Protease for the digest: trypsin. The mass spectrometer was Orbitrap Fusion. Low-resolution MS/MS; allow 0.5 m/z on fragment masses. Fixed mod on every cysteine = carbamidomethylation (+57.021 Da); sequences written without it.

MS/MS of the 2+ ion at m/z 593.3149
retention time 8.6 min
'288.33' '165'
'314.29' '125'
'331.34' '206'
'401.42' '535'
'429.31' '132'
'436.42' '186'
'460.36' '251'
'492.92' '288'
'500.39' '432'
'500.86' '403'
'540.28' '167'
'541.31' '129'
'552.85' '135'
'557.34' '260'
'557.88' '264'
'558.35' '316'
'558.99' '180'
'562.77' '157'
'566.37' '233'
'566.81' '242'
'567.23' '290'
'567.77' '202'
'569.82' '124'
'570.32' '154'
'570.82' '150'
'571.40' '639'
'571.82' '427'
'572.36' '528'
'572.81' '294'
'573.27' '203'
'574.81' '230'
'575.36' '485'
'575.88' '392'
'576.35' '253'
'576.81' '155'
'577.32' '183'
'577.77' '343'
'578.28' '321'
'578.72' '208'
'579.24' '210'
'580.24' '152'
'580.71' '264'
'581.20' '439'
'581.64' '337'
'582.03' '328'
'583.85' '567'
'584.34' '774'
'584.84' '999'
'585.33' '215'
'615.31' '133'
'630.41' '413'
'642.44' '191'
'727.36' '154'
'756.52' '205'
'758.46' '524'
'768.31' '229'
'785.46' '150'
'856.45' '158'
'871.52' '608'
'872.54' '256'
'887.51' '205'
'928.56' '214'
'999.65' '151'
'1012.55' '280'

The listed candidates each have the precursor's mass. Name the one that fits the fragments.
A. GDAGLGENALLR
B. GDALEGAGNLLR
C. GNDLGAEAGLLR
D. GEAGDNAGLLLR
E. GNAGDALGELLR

D
Matched b and y ion counts: 3 for A, 4 for B, 3 for C, 12 for D and 3 for E.

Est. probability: 0.99
Marked peaks:
584.34 → precursor-18^2
571.40 → y5
871.52 → y8
401.42 → y3
500.39 → y10^2
872.54 → y8 isotope
768.31 → b9-17
928.56 → y9
756.52 → y7
642.44 → y6
436.42 → y8^2
288.33 → y2
999.65 → y10
785.46 → b9
615.31 → b7